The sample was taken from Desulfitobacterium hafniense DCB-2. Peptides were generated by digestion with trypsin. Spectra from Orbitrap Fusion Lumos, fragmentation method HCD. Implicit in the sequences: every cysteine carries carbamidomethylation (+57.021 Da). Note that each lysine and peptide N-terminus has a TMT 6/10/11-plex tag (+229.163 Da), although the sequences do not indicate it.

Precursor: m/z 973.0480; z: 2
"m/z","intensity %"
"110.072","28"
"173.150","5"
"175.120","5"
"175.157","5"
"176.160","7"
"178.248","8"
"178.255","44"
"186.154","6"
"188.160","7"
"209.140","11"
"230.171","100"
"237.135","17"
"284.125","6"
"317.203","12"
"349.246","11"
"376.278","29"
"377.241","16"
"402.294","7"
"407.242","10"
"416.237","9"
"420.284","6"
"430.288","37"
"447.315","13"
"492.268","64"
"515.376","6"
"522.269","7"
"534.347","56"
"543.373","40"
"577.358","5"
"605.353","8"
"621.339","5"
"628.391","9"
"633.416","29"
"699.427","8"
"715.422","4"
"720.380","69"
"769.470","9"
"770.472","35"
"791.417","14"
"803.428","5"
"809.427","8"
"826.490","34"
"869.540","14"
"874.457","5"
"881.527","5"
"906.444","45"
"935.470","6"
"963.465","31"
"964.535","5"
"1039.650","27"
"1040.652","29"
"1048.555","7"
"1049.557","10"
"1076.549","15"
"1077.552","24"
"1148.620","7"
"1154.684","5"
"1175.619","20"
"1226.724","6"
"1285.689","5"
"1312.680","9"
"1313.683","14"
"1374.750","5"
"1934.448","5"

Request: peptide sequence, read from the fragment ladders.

Charge 2+ and m/z 973.0480 put the neutral mass of the precursor at 1944.081 Da.

y ladder as read from the C-terminus, with water plus a proton (19.018) as the base:
y1 376.278: +357.260 = K(+229.16)
y2 447.315: +71.037 = A
y3 534.347: +87.032 = S
y4 633.416: +99.069 = V
y5 770.472: +137.056 = H
y6 869.540: +99.068 = V
y8 1039.650: +170.110 = a gap that may be A + V, or G + L/I (this step gives no order)
y9 1154.684: +115.034 = possibly D
Last y ion to whole peptide (MH+): 790.40 = unidentified residues

b series, N-terminal end first, starting from the mass of a proton (1.007):
b1 377.241: +376.234 = F with the terminal +229.16
b2 492.268: +115.027 = D
b3 605.353: +113.085 = L/I
b4 720.380: +115.027 = D
b5 791.417: +71.037 = A
b6 906.444: +115.027 = possibly D
b7 963.465: +57.021 = G
b8 1076.549: +113.084 = L/I
b9 1175.619: +99.070 = V
b10 1312.680: +137.061 = H

Result: FDLDA<gap 115.027>GLVHVSAK, incomplete where a mass is shown. Any L could be I.

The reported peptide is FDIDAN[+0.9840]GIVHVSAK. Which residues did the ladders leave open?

115.027 Da is N[+0.9840], whose residues add up to 115.027.
The peptide's calculated mass is 1944.072 Da.

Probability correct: 0.99
Fragment ions: cleaved tag 230.171; b4 720.380; b2 492.268; y3 534.347; b6 906.444; y2-17 430.288; y5 770.472; b7 963.465; y1 376.278; y4 633.416; y8 M+1 1040.652; H immonium 110.072; y8 1039.650; b9 1175.619; int(VH) 237.135; b1 377.241; b8 1076.549; b10 M+1 1313.683; b5 791.417; y6 869.540; y2 447.315; int(VH-28) 209.140; a1 349.246; int(GIVH) 407.242; b10 1312.680; b3 605.353; a8 1048.555; a7 935.470; a3 577.358; y9 1154.684; parent-17^2 964.535